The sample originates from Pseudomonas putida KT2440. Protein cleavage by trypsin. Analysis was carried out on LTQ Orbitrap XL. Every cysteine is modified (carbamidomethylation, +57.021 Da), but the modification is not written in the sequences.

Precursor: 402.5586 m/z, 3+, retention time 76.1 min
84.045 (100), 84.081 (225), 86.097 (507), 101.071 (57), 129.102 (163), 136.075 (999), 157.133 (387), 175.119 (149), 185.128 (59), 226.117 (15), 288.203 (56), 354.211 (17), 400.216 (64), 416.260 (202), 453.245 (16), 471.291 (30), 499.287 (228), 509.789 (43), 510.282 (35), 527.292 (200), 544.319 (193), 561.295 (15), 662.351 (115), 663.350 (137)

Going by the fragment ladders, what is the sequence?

A neutral mass of 1204.654 Da follows from the precursor at m/z 402.5586 with charge 3+.

Reading the y ions from the C-terminus, with water plus a proton (19.018) as the start:
y1 175.119: +156.101 = R
y2 288.203: +113.084 = L/I
y3 416.260: +128.057 = Q
y4 544.319: +128.059 = Q
Step from the final y ion to the whole peptide (MH+): 661.34 = unidentified residues

From a start of one proton (1.007), the b ions read from the N-terminal end:
b 400.216: +399.209 = unidentified residues
b 499.287: +99.071 = V
b 662.351: +163.064 = Y

Reading, N- to C-terminus: [399.209 Da]VYQQLR (unresolved stretches are given as masses). Leu and Ile weigh the same, so both are written L.

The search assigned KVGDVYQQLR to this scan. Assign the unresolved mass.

The gap of 399.209 is KVGD, calculated 399.212.
Its calculated mass is 1204.656 Da, and the precursor gives 1204.654.

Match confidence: firm
Fragment assignments: imm. Q-NH3 = 84.045 | imm. K-NH3 = 84.081 | imm. L/I = 86.097 | imm. Q = 101.071 | imm. Y = 136.075 | y1+ = 175.119 | y2+ = 288.203 | b4+ = 400.216 | y3+ = 416.260 | a5+ = 471.291 | b5+ = 499.287 | y4-NH3+ = 527.292 | y4+ = 544.319 | b6+ = 662.351